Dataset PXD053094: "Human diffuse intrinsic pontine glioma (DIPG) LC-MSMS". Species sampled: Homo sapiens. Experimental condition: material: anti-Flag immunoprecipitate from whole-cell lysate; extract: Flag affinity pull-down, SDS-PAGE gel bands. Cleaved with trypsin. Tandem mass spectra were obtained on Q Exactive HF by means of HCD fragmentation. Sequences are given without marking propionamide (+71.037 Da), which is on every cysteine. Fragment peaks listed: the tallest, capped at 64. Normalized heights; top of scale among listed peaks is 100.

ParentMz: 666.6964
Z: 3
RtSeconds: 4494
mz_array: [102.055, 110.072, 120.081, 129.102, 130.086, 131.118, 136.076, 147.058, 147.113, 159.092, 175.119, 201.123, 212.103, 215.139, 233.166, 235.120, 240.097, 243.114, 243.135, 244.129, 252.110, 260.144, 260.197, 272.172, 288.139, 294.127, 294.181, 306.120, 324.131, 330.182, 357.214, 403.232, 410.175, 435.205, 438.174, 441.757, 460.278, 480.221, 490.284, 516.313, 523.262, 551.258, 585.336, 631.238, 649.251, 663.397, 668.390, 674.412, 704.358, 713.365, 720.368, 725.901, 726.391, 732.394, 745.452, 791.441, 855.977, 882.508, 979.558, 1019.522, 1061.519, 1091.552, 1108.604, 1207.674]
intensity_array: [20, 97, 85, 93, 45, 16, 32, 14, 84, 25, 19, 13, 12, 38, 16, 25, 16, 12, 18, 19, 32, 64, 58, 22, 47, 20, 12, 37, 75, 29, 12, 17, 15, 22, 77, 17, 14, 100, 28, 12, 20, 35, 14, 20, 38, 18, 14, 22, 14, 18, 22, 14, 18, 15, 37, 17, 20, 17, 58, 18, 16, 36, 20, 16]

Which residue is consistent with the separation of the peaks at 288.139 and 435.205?
The residue matching the gap of 147.066 is phenylalanine (F), residue mass 147.068.

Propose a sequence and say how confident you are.
LCFLDKVEPHATIAEIK, near certain

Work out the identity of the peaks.
110.072 immonium H
129.102 y1-H2O
120.081 immonium F
147.113 y1
260.144 a2
260.197 y2
979.558 y9
288.139 b2
130.086 y1-NH3
215.139 internal TI
745.452 y7
490.284 y9 2+
235.120 internal PH
435.205 b3
674.412 y6
855.977 y15 2+
102.055 immonium E
1108.604 y10
244.129 internal DK
713.365 b12 2+
243.135 internal EI
1019.522 b8
441.757 y8 2+
882.508 y8
1207.674 y11
725.901 y13 2+
460.278 y4
704.358 b12-H2O 2+
668.390 y12 2+
357.214 internal LDK